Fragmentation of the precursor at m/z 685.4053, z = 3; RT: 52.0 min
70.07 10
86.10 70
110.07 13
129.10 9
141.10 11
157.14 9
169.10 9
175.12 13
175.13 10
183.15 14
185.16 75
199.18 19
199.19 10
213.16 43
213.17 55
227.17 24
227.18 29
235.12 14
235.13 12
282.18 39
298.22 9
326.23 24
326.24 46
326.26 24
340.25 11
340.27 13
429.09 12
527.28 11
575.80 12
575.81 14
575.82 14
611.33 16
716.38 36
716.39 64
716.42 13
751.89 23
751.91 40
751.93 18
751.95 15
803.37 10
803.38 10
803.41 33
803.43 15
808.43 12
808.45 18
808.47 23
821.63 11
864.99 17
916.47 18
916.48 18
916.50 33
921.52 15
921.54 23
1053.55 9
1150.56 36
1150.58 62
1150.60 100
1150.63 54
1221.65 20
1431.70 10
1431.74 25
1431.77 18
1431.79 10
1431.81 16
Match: LVLLIAPLAPHIAEELWR
Match confidence: 99%
Other contenders: nothing close
Modifications: none
Calculated monoisotopic mass: 2053.2088 Da
Mass error: -7.2 ppm
Intensity explained: 48%
Taxon: Streptomyces globisporus
Measured neutral mass: 2053.194 Da
Order not shown by the fragments: L1-V2, P7-L8, A13-W17
What each peak is: 175.12 -> y1, 803.41 -> y6, 916.48 -> y7, 1053.55 -> y8, 527.28 -> y8++, 1150.60 -> y9, 575.80 -> y9++, 1221.65 -> y10, 611.33 -> y10++, 1431.77 -> y12, 716.39 -> y12++, 751.91 -> y13++, 808.45 -> y14++, 864.99 -> y15++, 921.54 -> y16++, 213.16 -> b2, 326.24 -> b3, 185.16 -> a2, 235.12 -> internal PH, 282.18 -> internal IAP, 70.07 -> P immonium, 86.10 -> L/I immonium, 110.07 -> H immonium

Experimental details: The biological material was derived from Streptomyces globisporus. Streptomyces isolates from the rhizosphere of wild medicinal plants are screened for novel bioactive compounds, with shotgun proteomics used to support discovery and characterization. Isolates were grown in ISP-4 broth for three days and their intracellular proteins were profiled. The sample: material: mycelium; setting: rhizosphere isolate of wild medicinal plants; medium: ISP-4 broth; time: 3 days growth; extract: intracellular proteins, tryptic digest. Digestion: trypsin. Instrument = TripleTOF 5600.